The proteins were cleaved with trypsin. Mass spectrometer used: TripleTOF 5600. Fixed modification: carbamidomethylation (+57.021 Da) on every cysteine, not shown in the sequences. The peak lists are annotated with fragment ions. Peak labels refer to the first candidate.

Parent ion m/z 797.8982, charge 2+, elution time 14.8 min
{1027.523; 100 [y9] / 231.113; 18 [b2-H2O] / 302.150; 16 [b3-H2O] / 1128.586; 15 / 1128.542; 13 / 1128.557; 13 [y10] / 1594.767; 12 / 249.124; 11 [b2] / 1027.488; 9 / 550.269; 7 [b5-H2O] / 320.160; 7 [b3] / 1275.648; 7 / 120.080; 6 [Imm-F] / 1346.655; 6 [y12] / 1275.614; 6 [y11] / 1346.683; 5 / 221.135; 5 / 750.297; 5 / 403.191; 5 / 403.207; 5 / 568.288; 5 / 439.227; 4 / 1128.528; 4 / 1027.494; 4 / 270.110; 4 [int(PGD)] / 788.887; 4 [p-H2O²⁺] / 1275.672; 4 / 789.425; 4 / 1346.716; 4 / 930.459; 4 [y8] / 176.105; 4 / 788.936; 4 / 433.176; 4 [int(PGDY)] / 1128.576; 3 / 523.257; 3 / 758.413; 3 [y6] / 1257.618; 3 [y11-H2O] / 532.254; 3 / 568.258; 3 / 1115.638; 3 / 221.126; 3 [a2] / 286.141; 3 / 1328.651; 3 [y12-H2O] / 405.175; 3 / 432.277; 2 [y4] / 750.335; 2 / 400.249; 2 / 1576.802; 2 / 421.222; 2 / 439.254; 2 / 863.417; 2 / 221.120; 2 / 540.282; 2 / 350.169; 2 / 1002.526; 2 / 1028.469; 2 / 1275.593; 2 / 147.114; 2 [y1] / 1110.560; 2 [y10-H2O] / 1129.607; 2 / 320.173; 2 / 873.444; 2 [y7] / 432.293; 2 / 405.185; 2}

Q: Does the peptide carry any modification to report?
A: Negative.

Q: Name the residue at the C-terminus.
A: Lysine, K.

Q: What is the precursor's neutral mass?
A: Taking the proton mass 1.00728 off the m/z and then multiplying by 2 gives 1593.782 Da.

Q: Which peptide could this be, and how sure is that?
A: FTAFTPGDYYATIK, 99%

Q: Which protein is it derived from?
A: Calponin-homology (CH) domain-containing protein (A0AAF5I3R1), residues 2136 to 2149; it is shared, with other genes numbering 1.

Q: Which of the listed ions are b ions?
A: b2 and b3.

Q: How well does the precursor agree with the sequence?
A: Taking 797.8930 as the calculated m/z, the error equals +6.5 ppm.